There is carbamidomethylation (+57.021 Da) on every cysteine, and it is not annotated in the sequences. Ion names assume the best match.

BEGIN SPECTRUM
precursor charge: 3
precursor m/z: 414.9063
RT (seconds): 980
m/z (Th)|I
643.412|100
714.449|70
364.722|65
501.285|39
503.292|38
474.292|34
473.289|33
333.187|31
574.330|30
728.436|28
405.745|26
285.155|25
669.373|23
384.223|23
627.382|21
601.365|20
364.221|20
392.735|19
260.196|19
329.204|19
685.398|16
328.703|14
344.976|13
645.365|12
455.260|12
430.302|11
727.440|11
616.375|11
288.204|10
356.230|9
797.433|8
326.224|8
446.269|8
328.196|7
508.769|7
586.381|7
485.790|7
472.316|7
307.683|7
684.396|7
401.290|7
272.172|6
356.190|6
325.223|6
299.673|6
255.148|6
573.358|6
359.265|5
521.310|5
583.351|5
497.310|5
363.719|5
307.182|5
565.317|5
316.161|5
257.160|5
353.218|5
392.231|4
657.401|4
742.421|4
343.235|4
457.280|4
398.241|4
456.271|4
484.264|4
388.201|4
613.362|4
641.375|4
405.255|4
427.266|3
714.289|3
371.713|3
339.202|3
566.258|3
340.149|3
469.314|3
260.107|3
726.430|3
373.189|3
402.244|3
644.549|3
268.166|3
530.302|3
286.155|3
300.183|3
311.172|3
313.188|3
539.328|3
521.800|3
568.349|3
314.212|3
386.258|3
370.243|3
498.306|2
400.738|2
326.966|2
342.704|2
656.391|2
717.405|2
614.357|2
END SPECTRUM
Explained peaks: 299.673 b5^2; 316.161 y3-17; 333.187 y3; 371.713 y8^2; 388.201 b3; 446.269 y4; 473.289 a4; 501.285 b4; 503.292 y5; 574.330 y6; 641.375 a6; 645.365 y7; 669.373 b6; 742.421 y8; 797.433 b8
What it could be: {"KCVIPAAGLGTR": "99%"}
Mods: only the fixed ones; Chemical formula: C53H95N17O15S; Calculated monoisotopic mass: 1241.6914 Da; Precursor error: +4.5 ppm; Intensity explained: 23%; Cleavages seen: 7 of 11; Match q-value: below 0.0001; Precursor neutral mass: 1241.697 Da; Order not fixed by the main ion series: K1-V3, G10-R12
Probable second peptide in the scan: LAGGVAVIK (2+, m/z 414.27): 260.196 y2; 359.265 y3; 398.241 b5; 430.302 y4; 643.412 y7; 714.449 y8

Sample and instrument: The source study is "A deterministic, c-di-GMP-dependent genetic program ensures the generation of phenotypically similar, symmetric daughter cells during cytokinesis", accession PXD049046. The sample was taken from Myxococcus xanthus. Experimental condition: material: cells; treatment: biotin 100 µM and cephalexin 35 µg/ml; time: 4 h; medium: 1% CTT liquid medium; extract: streptavidin enrichment of biotinylated proteins, on-bead tryptic digest. Peptides were generated by digestion with trypsin. Data were collected with HCD fragmentation on Orbitrap Exploris 480.